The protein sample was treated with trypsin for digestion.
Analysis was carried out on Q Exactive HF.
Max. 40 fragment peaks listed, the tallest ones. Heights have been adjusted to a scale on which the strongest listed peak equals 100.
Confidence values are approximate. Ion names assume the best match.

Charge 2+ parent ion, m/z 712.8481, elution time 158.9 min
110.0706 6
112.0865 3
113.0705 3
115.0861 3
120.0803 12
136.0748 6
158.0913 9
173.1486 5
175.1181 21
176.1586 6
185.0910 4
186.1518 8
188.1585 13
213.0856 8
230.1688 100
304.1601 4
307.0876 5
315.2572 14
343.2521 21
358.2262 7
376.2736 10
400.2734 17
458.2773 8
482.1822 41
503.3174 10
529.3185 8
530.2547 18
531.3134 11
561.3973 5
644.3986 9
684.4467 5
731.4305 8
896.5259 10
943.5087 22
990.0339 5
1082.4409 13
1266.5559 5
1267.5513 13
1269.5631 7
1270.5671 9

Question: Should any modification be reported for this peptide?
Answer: Yes, this peptide carries a TMT 6/10/11-plex tag on the N-terminus and methylthio (MMTS) blocking on C10.

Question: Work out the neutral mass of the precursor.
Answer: The neutral mass is 1423.682 Da, from (m/z − 1.00728) × 2.

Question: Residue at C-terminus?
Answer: That is arginine (R).

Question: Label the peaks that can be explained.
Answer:
  175.1181 y1 +R
  482.1822 y4 +GTC[+45.9877]
  1082.4409 y10
  343.2521 b1 +[+229.1629]-L
  400.2734 b2 +G
  531.3134 b3 +M
  644.3986 b4 +L
  731.4305 b5 +S
  943.5087 b7 +PD
  158.0913 y1-17
  307.0876 y2-17
  315.2572 a1
  503.3174 a3
  185.0910 internal SP
  213.0856 internal PD
  112.0865 immonium R-17
  230.1688 tag ion

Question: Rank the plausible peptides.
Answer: [+229.1629]-LGMLSPDGTC[+45.9877]R
Match confidence: very strong, 99%

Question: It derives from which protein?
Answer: Fatty acid synthase (Fasn, P19096, Mus musculus), residues 203 to 213; number of other genes with the same peptide: 1.

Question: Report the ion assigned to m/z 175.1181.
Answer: The peak at m/z 175.1181 is the ion y1, which here means the last residue (R), charge 1+.

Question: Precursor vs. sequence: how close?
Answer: Calculated m/z: 712.8485; error: -0.6 ppm.

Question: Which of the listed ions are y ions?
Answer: y1, y4 and y10.